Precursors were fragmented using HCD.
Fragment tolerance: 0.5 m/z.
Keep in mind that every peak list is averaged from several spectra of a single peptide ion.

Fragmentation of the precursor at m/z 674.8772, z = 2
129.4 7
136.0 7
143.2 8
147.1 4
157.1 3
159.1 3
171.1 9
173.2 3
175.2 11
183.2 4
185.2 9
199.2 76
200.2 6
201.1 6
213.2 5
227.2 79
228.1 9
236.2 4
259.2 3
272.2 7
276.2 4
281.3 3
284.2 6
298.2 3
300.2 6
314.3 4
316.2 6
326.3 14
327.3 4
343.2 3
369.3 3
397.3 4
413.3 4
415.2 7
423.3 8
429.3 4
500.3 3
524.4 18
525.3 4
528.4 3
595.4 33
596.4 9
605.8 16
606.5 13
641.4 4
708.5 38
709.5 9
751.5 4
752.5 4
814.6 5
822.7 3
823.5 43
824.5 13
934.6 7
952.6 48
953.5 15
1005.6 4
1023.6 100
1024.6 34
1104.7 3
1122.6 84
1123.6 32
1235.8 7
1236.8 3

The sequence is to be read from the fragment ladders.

The precursor at m/z 674.8772 with charge 2+ has a neutral mass of 1347.740 Da.

y ions read from the C-terminal end; the starting point is water plus a proton (19.018):
y1 175.2: +156.2 = R
y2 276.2: +101.0 = T
y3 423.3: +147.1 = F
y4 524.4: +101.1 = T
y5 595.4: +71.0 = A
y6 708.5: +113.1 = L/I
y7 823.5: +115.0 = D
y8 952.6: +129.1 = E
y9 1023.6: +71.0 = A
y10 1122.6: +99.0 = V
y11 1235.8: +113.2 = L/I
Step from the final y ion to the whole peptide (MH+): 112.9 = L/I

b ions read from the N-terminal end; the starting point is a proton (1.007):
b2 227.2: +226.2 = a gap consistent with E + P, or L/I + L/I
b3 326.3: +99.1 = V
b4 397.3: +71.0 = A
b6 641.4: +244.1 = a gap consistent with D + E, or F + P, or L/I + M, or M(+15.99) + P

The peptide comes out as ILVAEDIATFTR, calculated mass 1347.740 Da. The ladders do not distinguish L from I.

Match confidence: firm, 99%
Ions assigned: 175.2: y1, 276.2: y2, 423.3: y3, 524.4: y4, 595.4: y5, 708.5: y6, 823.5: y7, 952.6: y8, 1023.6: y9, 1122.6: y10, 1235.8: y11, 227.2: b2, 326.3: b3, 397.3: b4, 641.4: b6, 157.1: y1-18, 259.2: y2-17, 934.6: y8-18, 1005.6: y9-18, 1104.7: y10-18, 199.2: a2, 298.2: a3, 369.3: a4, 525.3: y4 13C, 596.4: y5 13C, 709.5: y6 13C, 824.5: y7 13C, 953.5: y8 13C, 1024.6: y9 13C, 1123.6: y10 13C, 1236.8: y11 13C